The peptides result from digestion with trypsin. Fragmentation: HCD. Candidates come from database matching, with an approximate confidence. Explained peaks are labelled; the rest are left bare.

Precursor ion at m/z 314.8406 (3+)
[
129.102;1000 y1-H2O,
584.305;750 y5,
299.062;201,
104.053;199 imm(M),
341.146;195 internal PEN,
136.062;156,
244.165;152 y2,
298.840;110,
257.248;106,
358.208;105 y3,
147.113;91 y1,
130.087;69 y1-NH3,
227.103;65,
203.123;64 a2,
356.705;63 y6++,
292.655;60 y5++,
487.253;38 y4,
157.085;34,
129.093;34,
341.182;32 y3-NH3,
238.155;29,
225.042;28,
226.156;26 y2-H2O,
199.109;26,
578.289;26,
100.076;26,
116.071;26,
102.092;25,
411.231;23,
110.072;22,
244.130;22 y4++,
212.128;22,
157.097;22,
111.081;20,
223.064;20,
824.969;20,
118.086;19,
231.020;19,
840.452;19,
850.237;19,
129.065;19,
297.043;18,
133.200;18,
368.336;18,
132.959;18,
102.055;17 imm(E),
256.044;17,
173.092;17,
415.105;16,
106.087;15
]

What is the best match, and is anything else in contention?
MVKPENPK
Posterior probability: 99%
Alternatives: none

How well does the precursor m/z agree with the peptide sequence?
Error -0.5 ppm vs. calculated m/z 314.8408.

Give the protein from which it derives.
Probable transporter (CD630_13850, Q18BQ2), residues 182 to 189.

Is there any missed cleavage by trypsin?
Missed sites: 0.